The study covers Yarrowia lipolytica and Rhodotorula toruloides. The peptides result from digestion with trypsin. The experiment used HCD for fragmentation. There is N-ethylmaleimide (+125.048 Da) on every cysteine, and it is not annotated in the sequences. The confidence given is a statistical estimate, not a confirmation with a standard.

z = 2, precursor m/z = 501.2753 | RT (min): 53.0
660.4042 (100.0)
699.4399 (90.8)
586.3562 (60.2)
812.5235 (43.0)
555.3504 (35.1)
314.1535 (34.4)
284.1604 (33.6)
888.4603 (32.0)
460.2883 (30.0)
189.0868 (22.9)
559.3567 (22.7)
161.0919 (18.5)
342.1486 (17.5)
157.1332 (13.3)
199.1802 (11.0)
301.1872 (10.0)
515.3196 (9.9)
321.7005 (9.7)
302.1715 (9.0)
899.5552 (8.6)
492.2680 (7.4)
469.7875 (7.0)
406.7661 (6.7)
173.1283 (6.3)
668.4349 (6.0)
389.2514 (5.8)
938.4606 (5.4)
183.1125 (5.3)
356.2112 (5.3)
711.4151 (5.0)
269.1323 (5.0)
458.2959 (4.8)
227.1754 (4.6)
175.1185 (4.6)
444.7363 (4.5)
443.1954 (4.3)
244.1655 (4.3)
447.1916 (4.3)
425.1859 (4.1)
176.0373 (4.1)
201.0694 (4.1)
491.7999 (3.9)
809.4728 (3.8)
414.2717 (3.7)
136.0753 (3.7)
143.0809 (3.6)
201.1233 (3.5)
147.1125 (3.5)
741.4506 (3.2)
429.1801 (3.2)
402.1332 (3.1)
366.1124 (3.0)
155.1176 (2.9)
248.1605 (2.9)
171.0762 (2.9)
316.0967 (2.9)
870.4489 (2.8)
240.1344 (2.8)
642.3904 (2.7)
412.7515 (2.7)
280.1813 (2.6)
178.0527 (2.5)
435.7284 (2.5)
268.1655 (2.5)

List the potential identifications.
LCTVATLR, probability 99%

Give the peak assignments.
660.4042	y6
314.1535	a2
888.4603	y7
460.2883	y4
559.3567	y5
342.1486	b2
321.7005	y6-H2O++
492.2680	prec-H2O++
389.2514	y3
175.1185	y1
444.7363	y7++
443.1954	b3
425.1859	b3-H2O
429.1801	int CTV
870.4489	y7-H2O
642.3904	y6-H2O
280.1813	y5++
435.7284	y7-H2O++

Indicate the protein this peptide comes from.
Albumin (ALB, P02768, Homo sapiens), residues 98 to 105.

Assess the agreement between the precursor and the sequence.
Error -1.5 ppm vs. calculated m/z 501.2761.